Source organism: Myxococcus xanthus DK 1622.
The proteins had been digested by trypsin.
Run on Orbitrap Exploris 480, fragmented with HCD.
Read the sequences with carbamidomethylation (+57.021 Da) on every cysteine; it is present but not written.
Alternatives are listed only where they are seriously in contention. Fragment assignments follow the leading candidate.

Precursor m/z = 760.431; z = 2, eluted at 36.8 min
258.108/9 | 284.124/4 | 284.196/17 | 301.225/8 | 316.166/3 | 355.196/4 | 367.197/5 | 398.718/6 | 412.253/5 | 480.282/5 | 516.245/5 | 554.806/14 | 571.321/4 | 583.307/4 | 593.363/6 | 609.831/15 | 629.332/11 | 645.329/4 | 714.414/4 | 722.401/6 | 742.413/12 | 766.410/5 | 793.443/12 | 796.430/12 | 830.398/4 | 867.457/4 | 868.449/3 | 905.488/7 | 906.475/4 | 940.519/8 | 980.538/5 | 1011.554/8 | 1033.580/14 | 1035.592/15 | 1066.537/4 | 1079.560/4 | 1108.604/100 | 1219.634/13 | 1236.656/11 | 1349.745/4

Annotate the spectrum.
1108.604: y10
284.196: b3
609.831: y11-H2O 2+
554.806: y10 2+
1219.634: y11-NH3
793.443: y7
629.332: int(PAFAEL)
1236.656: y11
940.519: y8
1011.554: y9
722.401: y6
593.363: y5
516.245: int(PAFAE)
412.253: b4
367.197: y3
480.282: y4
1349.745: y12
316.166: int(PAF)

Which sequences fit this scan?
  AVIQPAFAELLYGK, 0.99